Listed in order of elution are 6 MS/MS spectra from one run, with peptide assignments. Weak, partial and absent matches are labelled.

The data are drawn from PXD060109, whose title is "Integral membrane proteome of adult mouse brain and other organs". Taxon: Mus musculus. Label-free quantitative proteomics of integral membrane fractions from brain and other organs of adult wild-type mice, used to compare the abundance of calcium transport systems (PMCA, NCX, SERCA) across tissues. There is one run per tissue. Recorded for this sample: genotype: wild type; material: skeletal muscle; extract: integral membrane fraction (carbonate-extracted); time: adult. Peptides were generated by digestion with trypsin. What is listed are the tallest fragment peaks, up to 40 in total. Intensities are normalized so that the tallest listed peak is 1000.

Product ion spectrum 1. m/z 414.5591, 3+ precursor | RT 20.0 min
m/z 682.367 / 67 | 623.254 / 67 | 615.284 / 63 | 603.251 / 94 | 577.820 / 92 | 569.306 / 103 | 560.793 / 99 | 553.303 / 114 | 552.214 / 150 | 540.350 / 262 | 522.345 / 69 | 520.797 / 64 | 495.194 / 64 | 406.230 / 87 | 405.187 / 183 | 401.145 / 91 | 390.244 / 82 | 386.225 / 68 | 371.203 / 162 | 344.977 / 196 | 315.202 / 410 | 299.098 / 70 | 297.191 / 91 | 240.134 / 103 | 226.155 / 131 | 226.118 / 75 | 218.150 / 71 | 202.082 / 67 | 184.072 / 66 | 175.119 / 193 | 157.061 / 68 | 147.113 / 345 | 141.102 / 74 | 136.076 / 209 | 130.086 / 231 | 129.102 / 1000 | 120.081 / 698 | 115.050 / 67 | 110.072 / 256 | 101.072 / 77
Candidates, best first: {"SNNFQ[Ammonia-loss]KPKPAK": "55%", "SNN[Ammonia-loss]FQKPKPAK": "20%", "anything else": "25%"}
What each peak is, assuming the first:
immonium F	120.081
y1-H2O	129.102
y1-NH3	130.086
y1	147.113
b2-H2O	184.072
b2	202.082
y2	218.150
y3-H2O	297.191
b3-NH3	299.098
y3	315.202
y7 2+	390.244
y9 2+	520.797
y5	540.350
y10-NH3 2+	569.306
y10 2+	577.820

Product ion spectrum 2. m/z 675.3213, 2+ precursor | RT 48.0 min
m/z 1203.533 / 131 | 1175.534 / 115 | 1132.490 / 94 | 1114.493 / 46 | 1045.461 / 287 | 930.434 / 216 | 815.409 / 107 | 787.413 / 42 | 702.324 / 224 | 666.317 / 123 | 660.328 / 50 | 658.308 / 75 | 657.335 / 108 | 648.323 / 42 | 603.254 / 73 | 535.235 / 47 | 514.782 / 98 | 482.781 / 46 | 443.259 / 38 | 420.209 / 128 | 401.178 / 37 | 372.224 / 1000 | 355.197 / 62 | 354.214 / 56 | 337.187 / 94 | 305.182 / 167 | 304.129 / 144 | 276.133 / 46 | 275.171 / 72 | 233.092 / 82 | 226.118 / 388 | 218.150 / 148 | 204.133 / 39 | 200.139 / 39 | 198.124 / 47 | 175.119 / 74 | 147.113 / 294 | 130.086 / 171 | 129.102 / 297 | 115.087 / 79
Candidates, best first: {"RE[Carbamidomethyl]EMVLDDSAK": "25%", "REE[Carbamidomethyl]MVLDDSAK": "20%", "REEM[Carbamidomethyl]VLDDSAK": "20%", "[Carbamidomethyl]-REEMVLDDSAK": "5%", "anything else": "30%"}
What each peak is, assuming the first:
y1-H2O	129.102
y1-NH3	130.086
y1	147.113
y2-H2O	200.139
y2	218.150
y3	305.182
y4	420.209
y5	535.235
b4	603.254
y6	648.323
precursor-H2O 2+	666.317
b5	702.324
a6	787.413
b6	815.409
b7	930.434
b8	1045.461
b9-H2O	1114.493
b9	1132.490
y10-H2O	1175.534
b10	1203.533

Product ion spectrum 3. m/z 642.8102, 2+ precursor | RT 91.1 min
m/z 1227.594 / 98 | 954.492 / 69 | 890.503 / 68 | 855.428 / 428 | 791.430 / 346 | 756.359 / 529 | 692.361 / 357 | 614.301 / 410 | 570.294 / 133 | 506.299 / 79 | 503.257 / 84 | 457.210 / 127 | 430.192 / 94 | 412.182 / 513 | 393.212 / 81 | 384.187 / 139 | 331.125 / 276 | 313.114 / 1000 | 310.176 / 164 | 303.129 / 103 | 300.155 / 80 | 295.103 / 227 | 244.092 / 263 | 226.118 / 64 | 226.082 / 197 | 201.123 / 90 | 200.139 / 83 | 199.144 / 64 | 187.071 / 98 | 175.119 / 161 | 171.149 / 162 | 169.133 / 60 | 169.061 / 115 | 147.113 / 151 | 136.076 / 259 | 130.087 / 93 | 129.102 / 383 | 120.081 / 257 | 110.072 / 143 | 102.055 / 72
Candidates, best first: {"[Formyl]-GTGSVVGELM[Oxidation]YK": "85%", "GT[Formyl]GSVVGELM[Oxidation]YK": "5%"}
Calculated monoisotopic mass: 1283.6068 Da | Precursor mass error: -0.7 ppm | Residues whose order the peaks leave open: G1-T2, G7-E8
What each peak is, assuming the first:
immonium E	102.055
y1-H2O	129.102
y1-NH3	130.087
immonium Y	136.076
y1	147.113
b2-H2O	169.061
int(VV-CO)	171.149
b2	187.071
int(VV)	199.144
b3-H2O	226.082
b3	244.092
int(GEL)	300.155
a4	303.129
y2	310.176
b4-H2O	313.114
b4	331.125
y3-CH4SO	393.212
b5-H2O	412.182
b5	430.192
y3	457.210
y4-CH4SO	506.299
y4	570.294
y6-CH4SO	692.361
y6	756.359
y7-CH4SO	791.430
y7	855.428
y8-CH4SO	890.503
y8	954.492

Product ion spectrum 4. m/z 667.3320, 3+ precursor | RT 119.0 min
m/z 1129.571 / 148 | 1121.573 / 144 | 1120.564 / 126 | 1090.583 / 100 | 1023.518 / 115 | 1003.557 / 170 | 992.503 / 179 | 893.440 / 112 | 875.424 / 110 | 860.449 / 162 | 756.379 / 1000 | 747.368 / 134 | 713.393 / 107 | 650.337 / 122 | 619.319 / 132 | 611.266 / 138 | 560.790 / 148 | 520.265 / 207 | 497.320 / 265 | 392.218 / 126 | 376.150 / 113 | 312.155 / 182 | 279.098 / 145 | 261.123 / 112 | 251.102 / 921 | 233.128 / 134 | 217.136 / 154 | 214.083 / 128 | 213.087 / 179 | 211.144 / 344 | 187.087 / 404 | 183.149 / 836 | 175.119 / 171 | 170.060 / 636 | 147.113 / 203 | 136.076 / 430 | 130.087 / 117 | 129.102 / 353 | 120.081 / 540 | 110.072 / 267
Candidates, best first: {"DYPLPDVAHVT[Formyl]MLSASQK": "70%", "DYPLPDVAHVTMLSAS[Formyl]QK": "5%", "DYPLPDVAHVTMLS[Formyl]ASQK": "5%", "anything else": "20%"}
What each peak is, assuming the first:
immonium H	110.072
y1-H2O	129.102
y1-NH3	130.087
immonium Y	136.076
y1	147.113
int(PL-CO)	183.149
int(PL)	211.144
int(PD)	213.087
int(YP-CO)	233.128
a2	251.102
int(YP)	261.123
b2	279.098
int(PDV)	312.155
b3	376.150
y5	520.265
int(PDVAHV)	619.319
y12 2+	650.337
y7-NH3	747.368
y14 2+	756.379
y8-H2O	875.424
y8	893.440
y9	992.503
y10	1129.571

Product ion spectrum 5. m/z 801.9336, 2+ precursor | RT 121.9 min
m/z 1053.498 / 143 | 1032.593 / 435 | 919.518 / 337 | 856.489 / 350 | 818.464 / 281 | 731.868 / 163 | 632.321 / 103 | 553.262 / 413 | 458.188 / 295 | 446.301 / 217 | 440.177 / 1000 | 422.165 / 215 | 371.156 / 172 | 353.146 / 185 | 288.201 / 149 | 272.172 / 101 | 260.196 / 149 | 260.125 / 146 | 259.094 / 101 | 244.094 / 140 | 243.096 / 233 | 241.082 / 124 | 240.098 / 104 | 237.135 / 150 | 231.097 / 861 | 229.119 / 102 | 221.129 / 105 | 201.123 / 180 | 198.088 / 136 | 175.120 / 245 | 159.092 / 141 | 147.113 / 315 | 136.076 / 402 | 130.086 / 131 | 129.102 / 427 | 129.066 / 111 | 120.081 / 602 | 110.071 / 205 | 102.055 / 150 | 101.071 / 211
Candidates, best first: {"[Formyl]-VDQSILTGESVSVIK": "85%", "anything else": "15%"}
Calculated monoisotopic mass: 1601.8512 Da | Precursor mass error: +0.9 ppm | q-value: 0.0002 | Residues whose order the peaks leave open: V1-D2, G8-V11, S12-V13
What each peak is:
immonium Q	101.071
immonium E	102.055
y1-H2O	129.102
y1-NH3	130.086
y1	147.113
int(SI)	201.123
b2	243.096
int(DQ)	244.094
y2	260.196
b3-H2O	353.146
b3	371.156
b4-H2O	440.177
y4	446.301
b4	458.188
b5-H2O	553.262
y8	818.464
y9	919.518
y10	1032.593

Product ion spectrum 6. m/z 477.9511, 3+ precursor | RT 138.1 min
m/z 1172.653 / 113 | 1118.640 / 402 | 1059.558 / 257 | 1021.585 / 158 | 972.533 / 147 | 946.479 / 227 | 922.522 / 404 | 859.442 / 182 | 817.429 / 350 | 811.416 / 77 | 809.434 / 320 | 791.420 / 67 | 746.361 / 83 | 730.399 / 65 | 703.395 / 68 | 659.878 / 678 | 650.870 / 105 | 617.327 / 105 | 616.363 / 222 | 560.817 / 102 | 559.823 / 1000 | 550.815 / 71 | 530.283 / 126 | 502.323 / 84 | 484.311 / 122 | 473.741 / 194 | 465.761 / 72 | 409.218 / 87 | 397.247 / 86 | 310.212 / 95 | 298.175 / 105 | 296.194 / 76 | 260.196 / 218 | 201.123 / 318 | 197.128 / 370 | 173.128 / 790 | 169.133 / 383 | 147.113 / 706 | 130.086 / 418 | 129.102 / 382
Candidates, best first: {"ISLPVIGLDELLK with a sodium ion in place of a proton (+21.982 Da); the site is not settled": "90%"}
What each peak is:
y1-H2O	129.102
y1-NH3	130.086
y1	147.113
int(PV-CO)	169.133
a2	173.128
int(PV)	197.128
b2	201.123
y2	260.196
b3-H2O	296.194
int(SLP)	298.175
int(LPV)	310.212
y4-H2O	484.311
y4	502.323
y10-H2O 2+	550.815
y10 2+	559.823
y11 2+	616.363
int(PVIGLD[Cation:Na])	617.327
y12-H2O 2+	650.870
y12 2+	659.878
y7-H2O	791.420
y7	809.434
y8	922.522
y9	1021.585
b10	1059.558
y10	1118.640
b11	1172.653